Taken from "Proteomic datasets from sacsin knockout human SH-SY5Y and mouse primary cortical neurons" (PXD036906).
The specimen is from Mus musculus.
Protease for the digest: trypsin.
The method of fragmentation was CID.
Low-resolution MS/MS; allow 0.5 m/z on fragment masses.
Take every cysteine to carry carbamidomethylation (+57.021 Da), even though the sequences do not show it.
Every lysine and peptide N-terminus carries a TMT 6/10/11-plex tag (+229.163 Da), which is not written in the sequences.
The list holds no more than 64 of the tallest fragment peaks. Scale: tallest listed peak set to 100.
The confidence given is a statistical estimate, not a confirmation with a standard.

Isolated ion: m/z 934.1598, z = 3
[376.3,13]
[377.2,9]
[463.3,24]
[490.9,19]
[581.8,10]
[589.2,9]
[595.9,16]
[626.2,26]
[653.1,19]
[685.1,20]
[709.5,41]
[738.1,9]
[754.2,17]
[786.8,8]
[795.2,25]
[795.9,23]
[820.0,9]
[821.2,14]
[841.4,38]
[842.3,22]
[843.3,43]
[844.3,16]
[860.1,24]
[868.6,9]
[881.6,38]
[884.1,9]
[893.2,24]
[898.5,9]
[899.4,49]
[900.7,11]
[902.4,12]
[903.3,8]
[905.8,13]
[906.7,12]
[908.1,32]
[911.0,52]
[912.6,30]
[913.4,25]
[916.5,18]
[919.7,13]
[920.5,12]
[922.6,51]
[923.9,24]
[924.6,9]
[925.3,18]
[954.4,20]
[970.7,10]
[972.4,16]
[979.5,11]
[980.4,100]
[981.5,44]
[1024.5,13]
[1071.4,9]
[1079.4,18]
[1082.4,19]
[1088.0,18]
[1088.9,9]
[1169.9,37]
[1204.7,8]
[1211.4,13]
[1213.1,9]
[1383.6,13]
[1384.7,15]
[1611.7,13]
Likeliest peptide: WVNVDHPINLGDEQLSQYSK
Est. probability: 99%
PTMs: only the fixed ones | Chemical formula: C120[13C]8H196N30[15N]2O38 | Calculated mass: 2799.4597 Da | Precursor mass error: -0.8 ppm | Matched intensity: 50% | Cleavages seen: 13 of 19 | Protein: E3 ubiquitin-protein ligase RNF10 (Rnf10, Q3UIW5) | Protein positions: 312-331 | Taxon: Mus musculus | Precursor neutral mass: 2799.458 Da | Order not shown by the fragments: W1-D5, P7-I8, N9-L10
Peak assignments:
980.4 → b6 or b15^2
911.0 → y14^2
843.3 → b5
709.5 → b10^2
841.4 → y5
1169.9 → b18^2
626.2 → y3
795.2 → b12^2
923.9 → b14^2
860.1 → b13^2
463.3 → y2
842.3 → y5+i
954.4 → y6
490.9 → b6^2
1082.4 → y7
1088.0 → b17^2
754.2 → y4
595.9 → b8^2
844.3 → b5+i
1383.6 → y10
1211.4 → y8
376.3 → y1
1024.5 → b16^2
979.5 → y15^2
1213.1 → b19^2
738.1 → b11^2